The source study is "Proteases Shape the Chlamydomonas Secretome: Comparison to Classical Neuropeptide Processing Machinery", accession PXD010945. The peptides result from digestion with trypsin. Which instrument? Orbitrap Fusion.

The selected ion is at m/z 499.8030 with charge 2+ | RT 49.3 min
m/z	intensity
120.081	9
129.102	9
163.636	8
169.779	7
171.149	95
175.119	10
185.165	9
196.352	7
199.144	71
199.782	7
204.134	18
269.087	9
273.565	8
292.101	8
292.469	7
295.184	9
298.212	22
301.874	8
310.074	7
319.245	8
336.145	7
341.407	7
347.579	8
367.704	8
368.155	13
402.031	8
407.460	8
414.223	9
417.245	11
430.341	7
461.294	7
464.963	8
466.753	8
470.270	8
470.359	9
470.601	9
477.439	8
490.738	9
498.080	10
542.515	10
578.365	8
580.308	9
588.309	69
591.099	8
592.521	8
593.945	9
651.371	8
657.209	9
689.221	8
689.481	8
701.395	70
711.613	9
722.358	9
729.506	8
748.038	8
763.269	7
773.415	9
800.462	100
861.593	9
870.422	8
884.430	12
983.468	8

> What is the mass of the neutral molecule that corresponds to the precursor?
997.591 Da. Working: subtract the proton mass 1.00728 from the m/z, then multiply by 2.

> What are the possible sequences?
- VVVLGNGGVGK - near certain, 99%

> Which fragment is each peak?
204.134: y2, 417.245: y5, 588.309: y7, 701.395: y8, 800.462: y9, 199.144: b2, 298.212: b3, 129.102: y1-H2O, 171.149: a2

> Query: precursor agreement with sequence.
Referenced to the computed m/z of 499.8033, the error is -0.6 ppm.